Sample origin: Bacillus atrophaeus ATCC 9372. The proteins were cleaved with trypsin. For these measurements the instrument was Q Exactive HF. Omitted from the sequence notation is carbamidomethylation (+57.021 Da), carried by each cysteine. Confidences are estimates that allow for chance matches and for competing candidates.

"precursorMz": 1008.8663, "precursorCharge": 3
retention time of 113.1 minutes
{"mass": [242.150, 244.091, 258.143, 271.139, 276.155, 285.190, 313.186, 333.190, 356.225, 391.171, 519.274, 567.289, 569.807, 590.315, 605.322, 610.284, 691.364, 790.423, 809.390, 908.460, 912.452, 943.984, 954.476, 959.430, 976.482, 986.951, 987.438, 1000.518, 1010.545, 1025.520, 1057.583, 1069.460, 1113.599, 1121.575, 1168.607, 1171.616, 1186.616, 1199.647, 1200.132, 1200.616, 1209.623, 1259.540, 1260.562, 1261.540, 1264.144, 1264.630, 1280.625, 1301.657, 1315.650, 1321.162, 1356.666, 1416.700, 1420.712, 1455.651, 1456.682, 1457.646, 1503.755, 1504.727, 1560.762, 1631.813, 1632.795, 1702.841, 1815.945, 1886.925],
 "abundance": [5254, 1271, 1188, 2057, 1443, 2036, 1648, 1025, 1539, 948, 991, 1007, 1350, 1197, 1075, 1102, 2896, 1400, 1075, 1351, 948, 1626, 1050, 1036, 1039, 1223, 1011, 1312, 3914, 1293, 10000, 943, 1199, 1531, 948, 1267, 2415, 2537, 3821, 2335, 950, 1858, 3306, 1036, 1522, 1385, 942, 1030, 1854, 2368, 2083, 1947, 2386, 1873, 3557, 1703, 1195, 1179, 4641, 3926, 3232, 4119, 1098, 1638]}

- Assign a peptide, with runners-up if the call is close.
  AIGAANEGVELLALAAGSTEEPGLVTAKDEK - 0.99

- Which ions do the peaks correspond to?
  276.155 = y2 | 519.274 = y4 | 590.315 = y5 | 691.364 = y6 | 790.423 = y7 | 1057.583 = y10 | 1186.616 = y11 | 1315.650 = y12 | 1416.700 = y13 | 1503.755 = y14 | 1560.762 = y15 | 1631.813 = y16 | 1702.841 = y17 | 1815.945 = y18 | 908.460 = y18^2 | 1886.925 = y19 | 943.984 = y19^2 | 1000.518 = y20^2 | 1121.575 = y22^2 | 1199.647 = y24^2 | 1264.144 = y25^2 | 1321.162 = y26^2 | 1420.712 = y29^2 | 242.150 = b3 | 313.186 = b4 | 912.452 = b10 | 1025.520 = b11 | 1209.623 = b13 | 258.143 = y2-H2O | 1168.607 = y11-H2O | 610.284 = b7-NH3 | 285.190 = a4 | 244.091 = int NE

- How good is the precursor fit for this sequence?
  The error is +3.6 ppm relative to the theoretical m/z of 1008.8627.

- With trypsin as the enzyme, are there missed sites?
  Missed after K28; count 1.